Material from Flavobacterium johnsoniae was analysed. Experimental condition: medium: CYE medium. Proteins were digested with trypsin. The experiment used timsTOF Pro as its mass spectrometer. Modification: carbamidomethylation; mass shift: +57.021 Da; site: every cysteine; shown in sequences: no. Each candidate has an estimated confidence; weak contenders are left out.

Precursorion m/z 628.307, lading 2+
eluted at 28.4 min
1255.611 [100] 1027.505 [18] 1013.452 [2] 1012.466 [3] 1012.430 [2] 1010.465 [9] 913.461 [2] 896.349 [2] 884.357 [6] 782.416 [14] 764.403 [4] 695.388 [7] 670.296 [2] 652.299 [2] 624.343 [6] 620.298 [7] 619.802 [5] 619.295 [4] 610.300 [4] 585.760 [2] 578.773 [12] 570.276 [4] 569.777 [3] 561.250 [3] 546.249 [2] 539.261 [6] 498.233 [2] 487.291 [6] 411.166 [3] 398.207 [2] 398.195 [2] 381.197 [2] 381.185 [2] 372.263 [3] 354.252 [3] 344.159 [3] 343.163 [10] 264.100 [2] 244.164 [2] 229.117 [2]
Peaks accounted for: 229.12 -> b(2) | 244.16 -> y(2) | 343.16 -> b(3) | 354.25 -> y(3)-H2O | 372.26 -> y(3) | 411.17 -> internal SAHD | 487.29 -> y(4) | 546.25 -> b(10)-H2O 2+ | 569.78 -> y(10)-H2O 2+ | 570.28 -> y(10)-H2O 2+ isotope | 578.77 -> y(10) 2+ | 619.30 -> prec-H2O 2+ | 619.80 -> prec-NH3 2+ | 624.34 -> y(5) | 695.39 -> y(6) | 764.40 -> y(7)-H2O | 782.42 -> y(7) | 884.36 -> b(8) | 913.46 -> y(8) | 1010.47 -> y(9)-NH3 | 1012.47 -> b(9) | 1027.51 -> y(9) | 1255.61 -> prec
Candidate: VENMSAHDKPK
How sure: 99%
Theoretical neutral mass: 1254.6027 Da | Bond coverage: 9 of 10 | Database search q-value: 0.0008 | Organism: Flavobacterium johnsoniae | Precursor neutral mass: 1254.599 Da | Specificity: one end was not made by the enzyme